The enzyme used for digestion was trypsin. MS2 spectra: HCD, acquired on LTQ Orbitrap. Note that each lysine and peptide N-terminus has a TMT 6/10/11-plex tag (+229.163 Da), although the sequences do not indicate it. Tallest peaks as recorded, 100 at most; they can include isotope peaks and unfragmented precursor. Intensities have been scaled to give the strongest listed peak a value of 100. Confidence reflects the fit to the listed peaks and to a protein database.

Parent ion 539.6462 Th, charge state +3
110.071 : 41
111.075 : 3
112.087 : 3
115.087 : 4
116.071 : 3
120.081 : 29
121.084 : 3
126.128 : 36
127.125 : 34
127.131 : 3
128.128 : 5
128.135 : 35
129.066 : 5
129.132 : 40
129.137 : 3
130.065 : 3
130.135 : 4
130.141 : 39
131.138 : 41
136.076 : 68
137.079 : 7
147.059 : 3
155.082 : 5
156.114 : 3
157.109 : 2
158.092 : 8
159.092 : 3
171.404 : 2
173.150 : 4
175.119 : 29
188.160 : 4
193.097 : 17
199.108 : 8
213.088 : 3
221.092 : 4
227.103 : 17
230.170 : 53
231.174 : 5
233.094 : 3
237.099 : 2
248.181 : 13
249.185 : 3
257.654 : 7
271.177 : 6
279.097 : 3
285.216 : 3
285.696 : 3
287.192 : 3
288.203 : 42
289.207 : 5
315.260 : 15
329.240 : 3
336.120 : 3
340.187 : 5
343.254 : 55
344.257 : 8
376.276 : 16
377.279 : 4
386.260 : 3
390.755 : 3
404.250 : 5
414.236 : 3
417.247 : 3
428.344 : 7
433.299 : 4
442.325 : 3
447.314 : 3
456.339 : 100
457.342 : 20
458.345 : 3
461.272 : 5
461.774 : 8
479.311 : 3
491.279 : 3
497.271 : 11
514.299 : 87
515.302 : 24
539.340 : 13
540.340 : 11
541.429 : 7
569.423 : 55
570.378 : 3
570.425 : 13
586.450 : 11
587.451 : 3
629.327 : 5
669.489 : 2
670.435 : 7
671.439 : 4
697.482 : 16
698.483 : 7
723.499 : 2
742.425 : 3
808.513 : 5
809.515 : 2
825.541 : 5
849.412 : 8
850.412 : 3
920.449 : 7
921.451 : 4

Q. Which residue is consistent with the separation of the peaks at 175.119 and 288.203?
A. Between the peaks lies a gap of 113.084, matching leucine or isoleucine (L/I), for which the residue mass is 113.084.

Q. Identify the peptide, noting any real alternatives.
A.
1. LLLQAGYDPELR, 99%

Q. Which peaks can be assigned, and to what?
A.
  112.087 imm(R-NH3)
  126.128 reporter
  127.125 reporter
  127.131 reporter
  128.128 reporter
  128.135 reporter
  129.066 internal-AG
  129.132 reporter
  129.137 reporter
  130.135 reporter
  130.141 reporter
  131.138 reporter
  136.076 imm(Y)
  137.079 imm(Y)+i
  157.109 y1-H2O
  158.092 y1-NH3
  175.119 y1
  193.097 internal-GY-CO
  199.108 internal-PE-CO
  213.088 internal-DP
  221.092 internal-GY
  227.103 internal-PE
  230.170 intact tag
  231.174 intact tag+i
  257.654 y4^2
  271.177 y2-NH3
  279.097 internal-YD
  288.203 y2
  289.207 y2+i
  315.260 a1
  336.120 internal-GYD
  340.187 internal-PEL
  343.254 b1
  344.257 b1+i
  417.247 y3
  428.344 a2
  456.339 b2
  457.342 b2+i
  458.345 b2+2i
  497.271 y4-NH3
  514.299 y4
  515.302 y4+i
  541.429 a3
  569.423 b3
  570.425 b3+i
  629.327 y5
  669.489 a4
  697.482 b4
  698.483 b4+i
  808.513 b6-NH3
  809.515 b6-NH3+i
  825.541 b6
  849.412 y7
  850.412 y7+i
  920.449 y8
  921.451 y8+i